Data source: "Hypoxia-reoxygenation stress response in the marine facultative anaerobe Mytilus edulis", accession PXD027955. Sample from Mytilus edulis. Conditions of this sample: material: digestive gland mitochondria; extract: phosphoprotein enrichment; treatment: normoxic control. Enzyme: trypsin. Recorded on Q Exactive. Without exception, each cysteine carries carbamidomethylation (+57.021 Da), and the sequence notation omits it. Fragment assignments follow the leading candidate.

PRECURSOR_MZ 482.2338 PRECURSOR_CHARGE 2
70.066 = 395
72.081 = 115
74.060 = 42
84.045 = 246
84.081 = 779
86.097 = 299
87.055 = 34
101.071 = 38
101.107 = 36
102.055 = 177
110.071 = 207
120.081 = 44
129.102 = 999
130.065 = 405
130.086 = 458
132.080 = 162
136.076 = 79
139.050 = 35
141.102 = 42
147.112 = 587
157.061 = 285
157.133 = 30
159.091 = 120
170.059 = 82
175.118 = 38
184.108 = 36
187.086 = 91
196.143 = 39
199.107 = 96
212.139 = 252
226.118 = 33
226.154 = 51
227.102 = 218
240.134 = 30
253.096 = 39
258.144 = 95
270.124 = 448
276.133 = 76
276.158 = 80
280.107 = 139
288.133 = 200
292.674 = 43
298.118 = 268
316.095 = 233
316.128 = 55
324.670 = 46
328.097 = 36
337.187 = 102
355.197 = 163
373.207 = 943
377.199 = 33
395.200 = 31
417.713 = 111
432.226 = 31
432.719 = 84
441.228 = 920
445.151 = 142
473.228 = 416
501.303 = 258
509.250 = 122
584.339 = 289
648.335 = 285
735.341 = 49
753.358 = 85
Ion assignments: 70.066 is immonium P, 84.045 is immonium E-H2O, 84.081 is immonium K-NH3, 101.107 is immonium K, 102.055 is a1, 129.102 is y1-H2O, 130.086 is y1-NH3, 147.112 is y1, 159.091 is immonium W, 258.144 is y2-H2O, 276.158 is y2, 288.133 is a2, 292.674 is y5-CH4SO++, 298.118 is b2-H2O, 316.128 is b2, 324.670 is y5++, 355.197 is y3-H2O, 373.207 is y3, 417.713 is y6++, 445.151 is b3-H2O, 473.228 is prec-H2O++, 501.303 is y4, 584.339 is y5-CH4SO, 648.335 is y5, 753.358 is b6-CH4SO
Suggested sequence: EWM(+15.99)KPEK
Certainty: 0.99
Modified residues: oxidation on M3 | Molecular formula: C43H66N10O13S | Calculated monoisotopic mass: 962.4532 Da | Precursor error: -0.1 ppm | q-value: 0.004 | Measured neutral mass: 962.453 Da | Order not shown by the fragments: none